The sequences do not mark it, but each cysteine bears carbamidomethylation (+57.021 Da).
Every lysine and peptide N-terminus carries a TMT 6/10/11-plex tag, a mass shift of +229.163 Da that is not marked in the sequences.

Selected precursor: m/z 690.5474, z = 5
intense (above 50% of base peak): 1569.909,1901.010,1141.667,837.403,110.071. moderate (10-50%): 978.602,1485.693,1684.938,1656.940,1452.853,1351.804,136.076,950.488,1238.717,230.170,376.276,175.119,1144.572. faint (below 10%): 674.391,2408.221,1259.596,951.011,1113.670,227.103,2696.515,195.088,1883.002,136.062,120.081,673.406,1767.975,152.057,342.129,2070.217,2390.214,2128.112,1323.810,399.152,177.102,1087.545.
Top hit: YKVEYPIM[Oxidation]YSTDPENGHIFNCIQR
Match confidence: 90%
Runners-up: n/a
Molecular formula: C149[13C]8H236N36[15N]2O45S2; Calculated monoisotopic mass: 3447.6997 Da; Matched intensity: 63%; Bond coverage: 9 of 23; Protein match: Glutathione S-transferase 3, mitochondrial (MGST3, O14880); Position in protein: 36-59; Protein's organism: Homo sapiens; Measured neutral mass: 3447.701 Da
Fragment annotation: 175.119 is y1 | 837.403 is y6 | 950.488 is y7 | 1087.545 is y8 | 1144.572 is y9 | 978.602 is b4 | 1141.667 is b5 | 1238.717 is b6 | 1351.804 is b7 | 1684.938 is b10-CH4SO | 1901.010 is b12-CH4SO | 1113.670 is a5 | 1323.810 is a7 | 195.088 is internal-GH | 227.103 is internal-PE | 342.129 is internal-DPE | 110.071 is imm. H | 120.081 is imm. F | 136.076 is imm. Y | 230.170 is intact tag

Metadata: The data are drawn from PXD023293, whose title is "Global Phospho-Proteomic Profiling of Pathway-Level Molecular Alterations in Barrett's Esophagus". Sample organism: Homo sapiens. Sample details: material: esophageal biopsy; multiplexed: Barrett's esophagus, paired adjacent normal and non-Barrett's control biopsies. Digest: trypsin. The data come from Q Exactive HF-X. The software merged each recognised isotope cluster into one peak at charge 1.